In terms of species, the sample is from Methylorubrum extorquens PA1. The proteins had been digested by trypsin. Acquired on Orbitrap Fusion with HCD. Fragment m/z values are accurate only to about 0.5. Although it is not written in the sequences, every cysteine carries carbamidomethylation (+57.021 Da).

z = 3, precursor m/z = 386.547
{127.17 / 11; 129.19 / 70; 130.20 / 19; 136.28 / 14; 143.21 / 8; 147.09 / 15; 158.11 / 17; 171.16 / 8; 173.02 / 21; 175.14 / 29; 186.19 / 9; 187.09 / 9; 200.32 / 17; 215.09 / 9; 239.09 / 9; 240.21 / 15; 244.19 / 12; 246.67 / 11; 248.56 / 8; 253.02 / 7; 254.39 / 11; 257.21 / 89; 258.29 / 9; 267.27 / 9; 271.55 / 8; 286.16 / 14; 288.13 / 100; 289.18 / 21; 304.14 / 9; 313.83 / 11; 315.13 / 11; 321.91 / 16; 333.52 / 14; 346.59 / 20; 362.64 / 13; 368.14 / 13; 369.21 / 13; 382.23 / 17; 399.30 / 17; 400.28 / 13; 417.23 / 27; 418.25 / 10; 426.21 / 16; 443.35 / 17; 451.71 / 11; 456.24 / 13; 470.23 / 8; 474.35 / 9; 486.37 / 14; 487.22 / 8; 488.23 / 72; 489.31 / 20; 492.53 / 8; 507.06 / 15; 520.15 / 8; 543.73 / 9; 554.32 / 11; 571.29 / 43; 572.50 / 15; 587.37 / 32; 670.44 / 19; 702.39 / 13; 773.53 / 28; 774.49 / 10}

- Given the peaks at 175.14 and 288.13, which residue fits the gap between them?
  The distance between the peaks is 112.99, which fits the residue mass of leucine or isoleucine (L/I), 113.08.

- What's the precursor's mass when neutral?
  That works out to 1156.619 Da: (m/z − 1.00728) × 3.

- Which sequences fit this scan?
  AGQKADVAEIR (very high)

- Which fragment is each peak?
  175.14 (y1) | 288.13 (y2) | 417.23 (y3) | 488.23 (y4) | 587.37 (y5) | 702.39 (y6) | 773.53 (y7) | 543.73 (y10++) | 129.19 (b2) | 257.21 (b3) | 456.24 (b5) | 571.29 (b6) | 286.16 (b6++) | 670.44 (b7) | 492.53 (b10++) | 399.30 (y3-H2O) | 470.23 (y4-H2O) | 239.09 (b3-H2O) | 418.25 (y3 M+1) | 489.31 (y4 M+1) | 774.49 (y7 M+1)

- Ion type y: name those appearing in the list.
  y1, y2, y3, y4, y5, y6, y7 and y10.

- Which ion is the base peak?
  m/z 288.13 = y2; the last 2 residues (IR), charge 1+.

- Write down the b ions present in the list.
  b2, b3, b5, b6, b7 and b10.